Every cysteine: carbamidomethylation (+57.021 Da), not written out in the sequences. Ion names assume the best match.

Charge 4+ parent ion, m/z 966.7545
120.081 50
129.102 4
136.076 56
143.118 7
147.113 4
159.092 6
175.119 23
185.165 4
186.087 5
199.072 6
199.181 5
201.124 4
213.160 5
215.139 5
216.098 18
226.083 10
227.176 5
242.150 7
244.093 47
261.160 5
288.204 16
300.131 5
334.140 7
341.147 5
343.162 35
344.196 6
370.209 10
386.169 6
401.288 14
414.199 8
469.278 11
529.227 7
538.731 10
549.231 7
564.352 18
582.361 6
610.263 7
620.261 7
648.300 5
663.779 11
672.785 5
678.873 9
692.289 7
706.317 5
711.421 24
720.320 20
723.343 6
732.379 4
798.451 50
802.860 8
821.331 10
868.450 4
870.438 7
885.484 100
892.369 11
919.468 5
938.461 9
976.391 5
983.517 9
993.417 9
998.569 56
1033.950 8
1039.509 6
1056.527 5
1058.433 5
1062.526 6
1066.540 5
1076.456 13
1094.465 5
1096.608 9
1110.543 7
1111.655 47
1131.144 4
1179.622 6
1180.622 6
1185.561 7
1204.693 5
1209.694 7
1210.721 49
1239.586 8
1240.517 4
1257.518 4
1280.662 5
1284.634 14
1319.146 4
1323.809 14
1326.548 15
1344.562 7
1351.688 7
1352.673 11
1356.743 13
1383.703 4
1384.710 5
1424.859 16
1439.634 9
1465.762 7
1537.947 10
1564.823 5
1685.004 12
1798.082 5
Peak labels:
| m/z | ion |
|---|---|
| 885.484 | y7 |
| 998.569 | y8 |
| 136.076 | imm Y |
| 120.081 | imm F |
| 798.451 | y6 |
| 1210.721 | y10 |
| 1111.655 | y9 |
| 244.093 | b2 |
| 343.162 | b3 |
| 711.421 | y5 |
| 175.119 | y1 |
| 564.352 | y4 |
| 216.098 | a2 |
| 288.204 | y2 |
| 1424.859 | y12 |
| 1326.548 | b12-18 |
| 401.288 | y3 |
| 1323.809 | y11 |
| 1076.456 | b10-18 |
| 1685.004 | y14 |
| 892.369 | b8 |
| 226.083 | b2-18 |
| 1537.947 | y13 |
| 821.331 | b7 |
| 993.417 | b9 |
| 1439.634 | b13-18 |
| 414.199 | b4 |
| 1344.562 | b12 |
| 692.289 | b6 |
| 529.227 | b5 |
| 300.131 | NNA internal |
| 213.160 | IV internal |
| 199.181 | IL-28 internal |
| 186.087 | NA internal |
| 227.176 | IL internal |
| 1094.465 | b10 |
| 1798.082 | y15 |
| 976.391 | b9-17 |
| 261.160 | IF internal |
| 215.139 | LT internal |
| 868.450 | y7-17 |
| 201.124 | SI internal |
| 185.165 | IV-28 internal |
| 1257.518 | b11 |
Peptide matches:
* NEVADYEATTYSIFYNNALFLTIVILSSFYILR: secure
Modifications: none
Calculated mass: 3862.9709 Da
Precursor error: +4.6 ppm
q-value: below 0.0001
Taxon: Bombyx mori
Stretches of unproven order: N1-E2, I13-A18

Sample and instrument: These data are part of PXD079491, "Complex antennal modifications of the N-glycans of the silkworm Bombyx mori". The sample was taken from Bombyx mori. Silkworm proteins, HILIC-enriched and trypsin-digested in solution (or gel bands in-gel digested), run on an Ultimate 3000 nano-HPLC with PepMap precolumn and a Q Exactive HF by LC-MS/MS. Conditions of this sample: extract: HILIC glycopeptide enrichment, trypsin in-solution digest. The peptides result from digestion with trypsin. Instrument used: Q Exactive HF. Fragmentation used: HCD.